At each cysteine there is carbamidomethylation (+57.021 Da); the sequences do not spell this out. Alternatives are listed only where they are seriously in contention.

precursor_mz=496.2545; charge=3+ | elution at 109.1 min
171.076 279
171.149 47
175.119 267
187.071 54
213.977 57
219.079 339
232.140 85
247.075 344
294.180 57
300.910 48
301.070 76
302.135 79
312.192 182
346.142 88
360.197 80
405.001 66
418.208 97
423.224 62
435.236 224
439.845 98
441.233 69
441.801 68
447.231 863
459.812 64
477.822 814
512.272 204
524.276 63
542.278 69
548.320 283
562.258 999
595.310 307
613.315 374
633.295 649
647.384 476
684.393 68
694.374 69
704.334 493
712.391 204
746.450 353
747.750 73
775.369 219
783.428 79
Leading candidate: TPLTEAVAAADSQGR
Est. probability: 0.98
Modified residues: none
Chemical formula: C61H103N19O24
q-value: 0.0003
Residues whose order the peaks leave open: T1-L3, T4-E5
Matched peaks: 175.12 is y1; 187.07 is internal AD; 232.14 is y2; 294.18 is b3-18; 302.14 is internal TEA; 312.19 is b3; 360.20 is y3; 441.23 is internal PLTE; 447.23 is y4; 512.27 is internal PLTEA; 524.28 is b5-18; 542.28 is b5; 562.26 is y5; 595.31 is b6-18; 613.32 is b6; 633.30 is y6; 684.39 is a7; 694.37 is b7-18; 704.33 is y7; 712.39 is b7; 775.37 is y8; 783.43 is b8

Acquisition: Cleaved with trypsin. Instrument used: Q Exactive.